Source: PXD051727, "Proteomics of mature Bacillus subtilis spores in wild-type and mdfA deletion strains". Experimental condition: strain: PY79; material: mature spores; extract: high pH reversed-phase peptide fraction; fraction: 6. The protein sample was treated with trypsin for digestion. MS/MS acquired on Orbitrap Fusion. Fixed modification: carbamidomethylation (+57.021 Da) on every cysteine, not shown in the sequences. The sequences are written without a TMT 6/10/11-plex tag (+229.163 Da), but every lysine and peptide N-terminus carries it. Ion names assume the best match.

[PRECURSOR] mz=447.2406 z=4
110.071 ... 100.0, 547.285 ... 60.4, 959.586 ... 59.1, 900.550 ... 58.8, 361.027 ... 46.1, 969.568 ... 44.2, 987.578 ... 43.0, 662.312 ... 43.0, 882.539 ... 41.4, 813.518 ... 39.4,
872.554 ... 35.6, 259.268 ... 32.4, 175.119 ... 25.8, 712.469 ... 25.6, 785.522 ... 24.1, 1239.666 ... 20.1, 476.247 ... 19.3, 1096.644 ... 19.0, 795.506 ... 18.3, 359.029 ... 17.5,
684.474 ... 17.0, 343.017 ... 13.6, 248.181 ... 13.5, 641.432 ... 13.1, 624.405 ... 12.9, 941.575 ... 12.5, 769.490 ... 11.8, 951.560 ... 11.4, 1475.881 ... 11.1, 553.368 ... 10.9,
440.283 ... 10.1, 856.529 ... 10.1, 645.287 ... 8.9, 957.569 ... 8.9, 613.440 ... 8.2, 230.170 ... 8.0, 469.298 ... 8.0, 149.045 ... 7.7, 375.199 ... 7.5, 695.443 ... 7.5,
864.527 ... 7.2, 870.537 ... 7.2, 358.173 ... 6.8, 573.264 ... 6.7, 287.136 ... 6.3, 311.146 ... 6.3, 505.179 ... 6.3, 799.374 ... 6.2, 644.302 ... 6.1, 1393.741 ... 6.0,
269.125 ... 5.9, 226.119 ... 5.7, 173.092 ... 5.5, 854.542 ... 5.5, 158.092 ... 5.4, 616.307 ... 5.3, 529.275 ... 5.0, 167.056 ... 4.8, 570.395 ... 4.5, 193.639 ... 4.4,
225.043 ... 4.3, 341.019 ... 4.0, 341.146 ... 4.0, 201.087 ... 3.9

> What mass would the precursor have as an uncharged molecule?
From (m/z − 1.00728) × 4 we get 1784.933 Da.

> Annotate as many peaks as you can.
- y1, 175.119
- y3, 375.199
- y4, 476.247
- y5, 547.285
- y6, 662.312
- y7, 799.374
- y11(2+), 573.264
- b1(2+), 193.639
- b3, 570.395
- b4, 641.432
- b5, 712.469
- b6, 813.518
- b7, 900.550
- b8, 987.578
- b10, 1239.666
- y1-NH3, 158.092
- y2-NH3, 287.136
- y3-NH3, 358.173
- y5-H2O, 529.275
- y6-H2O, 644.302
- y6-NH3, 645.287
- b2-NH3, 440.283
- b3-NH3, 553.368
- b4-NH3, 624.405
- b5-NH3, 695.443
- b6-H2O, 795.506
- b7-H2O, 882.539
- b8-H2O, 969.568
- b12-H2O, 1393.741
- a4, 613.440
- a5, 684.474
- a6, 785.522
- a7, 872.554
- a8, 959.586
- internal-AT, 173.092
- internal-AE, 201.087
- imm H, 110.071
- cleaved tag, 230.170

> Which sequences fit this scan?
RALAATSSHN[+0.9840]ATAER, probability 0.99

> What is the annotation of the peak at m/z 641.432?
You are looking at b4 at m/z 641.432, which corresponds to the first 4 residues (RALA), charge 1+.

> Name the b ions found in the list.
b1, b3, b4, b5, b6, b7, b8 and b10.

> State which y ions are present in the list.
y1, y3, y4, y5, y6, y7 and y11.

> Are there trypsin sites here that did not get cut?
The enzyme failed to cut after R1, giving a count of 1.